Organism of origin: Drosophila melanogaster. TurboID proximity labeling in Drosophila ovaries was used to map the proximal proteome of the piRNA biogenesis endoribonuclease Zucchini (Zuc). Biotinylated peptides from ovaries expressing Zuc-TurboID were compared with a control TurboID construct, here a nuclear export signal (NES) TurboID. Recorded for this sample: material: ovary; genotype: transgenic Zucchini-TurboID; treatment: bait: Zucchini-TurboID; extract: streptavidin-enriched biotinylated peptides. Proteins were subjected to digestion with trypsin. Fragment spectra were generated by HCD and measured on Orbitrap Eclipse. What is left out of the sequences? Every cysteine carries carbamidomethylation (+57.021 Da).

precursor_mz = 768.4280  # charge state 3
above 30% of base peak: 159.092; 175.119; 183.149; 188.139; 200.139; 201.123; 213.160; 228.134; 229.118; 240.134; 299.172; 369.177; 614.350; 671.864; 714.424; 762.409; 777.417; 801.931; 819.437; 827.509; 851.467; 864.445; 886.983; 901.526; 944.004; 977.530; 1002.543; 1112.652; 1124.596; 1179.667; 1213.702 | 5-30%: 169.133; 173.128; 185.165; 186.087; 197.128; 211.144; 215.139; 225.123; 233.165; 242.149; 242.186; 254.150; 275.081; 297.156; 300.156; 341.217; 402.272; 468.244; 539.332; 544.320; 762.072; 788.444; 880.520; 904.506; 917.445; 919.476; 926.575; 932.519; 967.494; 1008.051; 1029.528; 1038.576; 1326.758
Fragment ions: 200.139 y(2)-H2O | 201.123 a(2) | 229.118 b(2) | 242.149 internal GLA | 300.156 b(3) | 369.177 b(4)-H2O | 402.272 y(4) | 468.244 b(5)-H2O | 614.350 y(6) | 777.417 y(7) | 851.467 y(17)-NH3(2+) | 864.445 y(8) | 977.530 y(9) | 1124.596 y(10) | 1179.667 b(13) | 1326.758 b(14)
Possible sequences:
  DIASVVKAGPGLAFISYPDAIAK (0.90)
Error: +2.1 ppm
Bonds covered: 8 of 22
Order taken from the database: D1-I2, S4-A13, P18-D19, A20-K23